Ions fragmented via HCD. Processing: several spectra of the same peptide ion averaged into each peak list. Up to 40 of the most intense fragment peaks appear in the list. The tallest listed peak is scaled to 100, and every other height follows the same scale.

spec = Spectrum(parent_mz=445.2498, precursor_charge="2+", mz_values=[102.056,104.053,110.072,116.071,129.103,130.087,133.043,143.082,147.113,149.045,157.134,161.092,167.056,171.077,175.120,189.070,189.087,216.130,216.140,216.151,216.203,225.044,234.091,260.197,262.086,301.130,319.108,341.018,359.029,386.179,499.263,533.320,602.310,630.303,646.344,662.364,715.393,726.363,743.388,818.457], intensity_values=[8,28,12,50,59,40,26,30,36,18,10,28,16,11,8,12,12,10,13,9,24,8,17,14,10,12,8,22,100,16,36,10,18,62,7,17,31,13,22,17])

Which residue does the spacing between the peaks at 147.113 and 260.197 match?
Measured gap 113.084 versus residue mass 113.084: a match to leucine or isoleucine (L/I).

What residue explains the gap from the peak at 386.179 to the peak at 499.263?
The difference is 113.084, which corresponds to leucine or isoleucine (L/I), residue mass 113.084.

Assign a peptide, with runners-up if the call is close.
NRDIMLK (confidence 0.98)

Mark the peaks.
104.053: immonium M
129.103: y1-H2O
130.087: y1-NH3
147.113: y1
260.197: y2
386.179: b3
499.263: b4
602.310: a5
630.303: b5
715.393: a6
726.363: b6-NH3
743.388: b6

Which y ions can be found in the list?
y1 and y2.

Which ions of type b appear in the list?
b3, b4, b5 and b6.

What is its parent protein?
NADH-quinone oxidoreductase subunit C/D (nuoC, P33599), residues 104 to 110.

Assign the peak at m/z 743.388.
The peak at m/z 743.388 is the ion b6, which here means the first 6 residues (NRDIML), charge 1+.